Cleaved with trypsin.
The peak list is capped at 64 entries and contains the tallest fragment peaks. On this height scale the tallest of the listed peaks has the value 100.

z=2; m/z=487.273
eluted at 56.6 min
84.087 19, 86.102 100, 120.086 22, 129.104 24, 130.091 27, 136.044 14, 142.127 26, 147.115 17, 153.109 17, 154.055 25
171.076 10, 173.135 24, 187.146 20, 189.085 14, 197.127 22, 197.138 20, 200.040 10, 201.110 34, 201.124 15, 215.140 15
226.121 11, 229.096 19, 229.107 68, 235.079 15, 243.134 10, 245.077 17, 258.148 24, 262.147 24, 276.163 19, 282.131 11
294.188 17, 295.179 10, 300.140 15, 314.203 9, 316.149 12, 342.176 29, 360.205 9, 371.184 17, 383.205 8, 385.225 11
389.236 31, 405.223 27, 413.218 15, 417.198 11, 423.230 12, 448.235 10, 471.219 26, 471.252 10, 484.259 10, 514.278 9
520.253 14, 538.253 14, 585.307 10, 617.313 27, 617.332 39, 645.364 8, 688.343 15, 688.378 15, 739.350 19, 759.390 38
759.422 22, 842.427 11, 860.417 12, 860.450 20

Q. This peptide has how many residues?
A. It contains 9 residues.

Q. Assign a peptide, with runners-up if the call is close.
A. {"ITAAPMIEK": "very high, 99%"}

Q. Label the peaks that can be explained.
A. {"y1": 147.115, "y3": 389.236, "y5": 617.332, "y6": 688.378, "y7": 759.422, "y8": 860.450, "b2": 215.140, "b6": 585.307, "y1-H2O": 129.104, "y2-H2O": 258.148, "b2-H2O": 197.127, "a2": 187.146}

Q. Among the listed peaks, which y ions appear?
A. y1, y3, y5, y6, y7 and y8.